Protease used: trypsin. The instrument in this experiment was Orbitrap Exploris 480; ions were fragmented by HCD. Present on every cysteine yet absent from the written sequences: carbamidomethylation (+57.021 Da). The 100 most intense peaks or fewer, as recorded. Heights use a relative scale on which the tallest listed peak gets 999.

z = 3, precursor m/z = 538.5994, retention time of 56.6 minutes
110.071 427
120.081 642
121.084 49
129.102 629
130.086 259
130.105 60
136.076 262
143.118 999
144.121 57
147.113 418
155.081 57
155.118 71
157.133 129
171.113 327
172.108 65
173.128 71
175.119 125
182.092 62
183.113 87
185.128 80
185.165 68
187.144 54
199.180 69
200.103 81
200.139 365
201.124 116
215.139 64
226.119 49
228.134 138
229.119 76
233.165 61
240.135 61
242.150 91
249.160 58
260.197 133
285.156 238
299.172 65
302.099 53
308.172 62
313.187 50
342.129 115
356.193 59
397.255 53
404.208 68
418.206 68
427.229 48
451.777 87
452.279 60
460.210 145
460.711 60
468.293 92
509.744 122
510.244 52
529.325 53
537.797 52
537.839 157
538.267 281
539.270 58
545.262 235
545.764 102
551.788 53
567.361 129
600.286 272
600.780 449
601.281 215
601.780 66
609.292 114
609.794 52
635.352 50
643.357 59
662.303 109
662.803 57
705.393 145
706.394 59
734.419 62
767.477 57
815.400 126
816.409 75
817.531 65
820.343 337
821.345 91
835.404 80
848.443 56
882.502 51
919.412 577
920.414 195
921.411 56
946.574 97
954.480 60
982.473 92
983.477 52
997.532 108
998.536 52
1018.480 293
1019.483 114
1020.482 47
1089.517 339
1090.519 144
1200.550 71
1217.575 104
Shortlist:
1) IAGDEMDDSIVAHIK	very high
Modifications: none | Theoretical neutral mass: 1612.7767 Da | Mass error: -0.2 ppm | Matched intensity: 20% | Bond coverage: 10 of 14 | Neutral mass: 1612.776 Da
What each peak is: y1-H2O+ at 129.102 | H immonium at 110.071 | y1+ at 147.113 | y1-NH3+ at 130.086 | y2+ at 260.197 | y5+ at 567.361 | a2+ at 157.133 | y9+ at 997.532 | y4+ at 468.293 | b3+ at 242.150 | b2+ at 185.128 | y1-H2O+ isotope at 130.105 | y7+ at 767.477 | y3+ at 397.255 | y9+ isotope at 998.536 | y8+ at 882.502